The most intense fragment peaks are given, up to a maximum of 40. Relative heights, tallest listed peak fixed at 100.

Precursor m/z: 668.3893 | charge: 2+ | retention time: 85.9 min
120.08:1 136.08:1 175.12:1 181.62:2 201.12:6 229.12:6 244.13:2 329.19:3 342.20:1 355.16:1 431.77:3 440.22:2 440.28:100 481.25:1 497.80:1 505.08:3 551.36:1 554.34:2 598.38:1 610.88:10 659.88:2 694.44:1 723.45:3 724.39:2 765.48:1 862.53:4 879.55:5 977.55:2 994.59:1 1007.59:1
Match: DIIDPALLRPGR 0.40; DLLDPALLRPGR 0.20; DLIDPALLRPGR 0.20; DILDPALLRPGR 0.20
Measured neutral mass: 1334.764 Da
Annotated peaks, assuming the first:
120.08 1 n/a
136.08 1 n/a
175.12 1 y1
181.62 2 n/a
201.12 6 a2
229.12 6 b2
244.13 2 n/a
329.19 3 y3
342.20 1 b3
355.16 1 n/a
431.77 3 y8-NH3²⁺
440.22 2 n/a
440.28 100 y8²⁺
481.25 1 n/a
497.80 1 y9²⁺
505.08 3 n/a
551.36 1 n/a
554.34 2 y10²⁺
598.38 1 y5
610.88 10 y11²⁺
659.88 2 prec-NH3²⁺
694.44 1 y6-NH3
723.45 3 n/a
724.39 2 n/a
765.48 1 y7-NH3
862.53 4 y8-NH3
879.55 5 y8
977.55 2 y9-NH3
994.59 1 y9
1007.59 1 b9

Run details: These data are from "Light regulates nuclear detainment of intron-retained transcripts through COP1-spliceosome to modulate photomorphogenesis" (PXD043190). Sample: Arabidopsis thaliana. The sample: genotype: DCS2 overexpression (YFP tag); treatment: immunoprecipitation bait DCS2 (YFP tag). Digested with trypsin. Spectra from Orbitrap Fusion, fragmentation method HCD.